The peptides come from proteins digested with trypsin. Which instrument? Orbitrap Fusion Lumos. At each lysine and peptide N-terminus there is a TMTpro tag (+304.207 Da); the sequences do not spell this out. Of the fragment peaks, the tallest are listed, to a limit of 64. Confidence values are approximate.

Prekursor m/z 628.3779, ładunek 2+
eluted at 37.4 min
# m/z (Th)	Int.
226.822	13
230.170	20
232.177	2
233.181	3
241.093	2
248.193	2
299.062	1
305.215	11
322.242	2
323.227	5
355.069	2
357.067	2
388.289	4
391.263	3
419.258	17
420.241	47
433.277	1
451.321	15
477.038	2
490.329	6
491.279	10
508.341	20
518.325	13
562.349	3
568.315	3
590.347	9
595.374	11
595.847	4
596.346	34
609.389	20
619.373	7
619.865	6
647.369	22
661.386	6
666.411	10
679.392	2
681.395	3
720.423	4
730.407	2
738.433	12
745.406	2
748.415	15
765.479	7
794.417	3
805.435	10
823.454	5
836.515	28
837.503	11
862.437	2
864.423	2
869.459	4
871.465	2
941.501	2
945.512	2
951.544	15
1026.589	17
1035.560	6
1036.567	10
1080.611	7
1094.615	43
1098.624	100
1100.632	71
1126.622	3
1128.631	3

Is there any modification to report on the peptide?
Yes. To report: deamidation on N1.

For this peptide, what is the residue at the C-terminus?
K = lysine.

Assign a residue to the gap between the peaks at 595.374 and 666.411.
Gap: 71.037 | Match: alanine (A) | Residue mass: 71.037

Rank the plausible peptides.
- N[+0.9840]AVASGK	secure, 98%

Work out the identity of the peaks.
305.215: cleaved tag, 420.241: b1, 451.321: y1, 490.329: y2-H2O, 491.279: b2, 508.341: y2, 562.349: a3, 590.347: b3, 595.374: y3, 619.373: p-H2O^2, 619.865: p-NH3^2, 661.386: b4, 666.411: y4, 720.423: a5, 730.407: b5-H2O, 748.415: b5, 765.479: y5, 805.435: b6, 836.515: y6

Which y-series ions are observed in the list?
y1, y2, y3, y4, y5 and y6.